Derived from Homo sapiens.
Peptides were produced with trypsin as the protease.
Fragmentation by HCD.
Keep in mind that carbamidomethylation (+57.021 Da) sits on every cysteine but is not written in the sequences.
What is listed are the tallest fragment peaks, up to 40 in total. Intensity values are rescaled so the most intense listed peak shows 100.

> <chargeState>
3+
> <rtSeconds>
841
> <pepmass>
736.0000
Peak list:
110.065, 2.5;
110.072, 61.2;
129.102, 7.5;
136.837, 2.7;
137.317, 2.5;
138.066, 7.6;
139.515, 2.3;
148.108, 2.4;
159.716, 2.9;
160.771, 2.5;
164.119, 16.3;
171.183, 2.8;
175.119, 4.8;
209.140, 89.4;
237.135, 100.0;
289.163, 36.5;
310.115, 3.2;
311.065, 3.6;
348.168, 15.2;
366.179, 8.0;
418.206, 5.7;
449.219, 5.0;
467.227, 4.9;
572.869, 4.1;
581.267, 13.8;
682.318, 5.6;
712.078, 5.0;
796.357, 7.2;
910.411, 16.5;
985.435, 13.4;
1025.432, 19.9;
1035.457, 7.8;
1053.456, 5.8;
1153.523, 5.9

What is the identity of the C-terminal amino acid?
Arginine, R.

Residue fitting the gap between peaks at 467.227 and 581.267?
The spacing comes out at 114.040. That corresponds to asparagine (N), residue mass 114.043.

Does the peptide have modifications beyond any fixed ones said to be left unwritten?
Nope.

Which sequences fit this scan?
{"HVETNQQSEKDNNTYENR": "firm"}

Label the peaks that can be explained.
110.065 b2-H2O++
110.072 H immonium
175.119 y1
209.140 a2
237.135 b2
289.163 y2
348.168 b3-H2O
366.179 b3
418.206 y3
449.219 b4-H2O
467.227 b4
581.267 b5
682.318 y5
796.357 y6
910.411 y7
985.435 y16++
1025.432 y8
1035.457 b9-H2O
1053.456 b9
1153.523 y9

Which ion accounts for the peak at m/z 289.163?
The peak at m/z 289.163 is assigned to y2, which represents the last 2 residues (NR), charge 1+.